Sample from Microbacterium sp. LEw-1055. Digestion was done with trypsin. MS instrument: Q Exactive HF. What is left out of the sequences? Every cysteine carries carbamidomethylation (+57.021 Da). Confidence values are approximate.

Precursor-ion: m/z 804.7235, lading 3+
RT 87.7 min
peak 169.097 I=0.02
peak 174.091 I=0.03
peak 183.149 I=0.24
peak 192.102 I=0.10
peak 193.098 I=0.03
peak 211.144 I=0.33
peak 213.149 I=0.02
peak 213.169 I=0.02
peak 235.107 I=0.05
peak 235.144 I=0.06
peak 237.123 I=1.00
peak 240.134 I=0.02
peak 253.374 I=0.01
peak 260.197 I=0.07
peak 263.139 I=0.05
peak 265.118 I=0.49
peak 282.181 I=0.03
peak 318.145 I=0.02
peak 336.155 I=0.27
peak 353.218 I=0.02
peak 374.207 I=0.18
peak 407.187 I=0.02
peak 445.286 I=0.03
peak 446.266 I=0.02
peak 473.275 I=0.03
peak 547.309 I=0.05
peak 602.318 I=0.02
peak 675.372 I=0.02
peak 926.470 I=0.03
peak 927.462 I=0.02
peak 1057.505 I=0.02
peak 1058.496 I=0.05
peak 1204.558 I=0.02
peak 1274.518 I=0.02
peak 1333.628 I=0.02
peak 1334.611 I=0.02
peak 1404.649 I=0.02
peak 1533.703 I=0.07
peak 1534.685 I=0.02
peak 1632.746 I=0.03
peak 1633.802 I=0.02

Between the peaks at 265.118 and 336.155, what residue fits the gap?
The gap equals 71.037 and corresponds to alanine (A), which has a residue mass of 71.037.

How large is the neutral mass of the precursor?
Multiplying (m/z − 1.00728) by 3 gives a neutral mass of 2411.149 Da.

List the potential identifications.
TYAAPLYVEAEFMNHQTGEIK (99%)

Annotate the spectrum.
y2 +IK	260.20
y4 +GE	446.27
y5 +T	547.31
y6 +Q	675.37
y8 +NH	926.47
y9 +M	1057.51
y10 +F	1204.56
y11 +E	1333.63
y12 +A	1404.65
y13 +E	1533.70
y14 +V	1632.75
b2 +TY	265.12
b3 +A	336.16
b4 +A	407.19
b3-18	318.15
a2	237.12
AP internal	169.10
PL-28 internal	183.15
PL internal	211.14
YA internal	235.11
YV-28 internal	235.14
AAP internal	240.13
YV internal	263.14
APL internal	282.18
AAPL internal	353.22
PLY internal	374.21
PLYV internal	473.28
PLYVE internal	602.32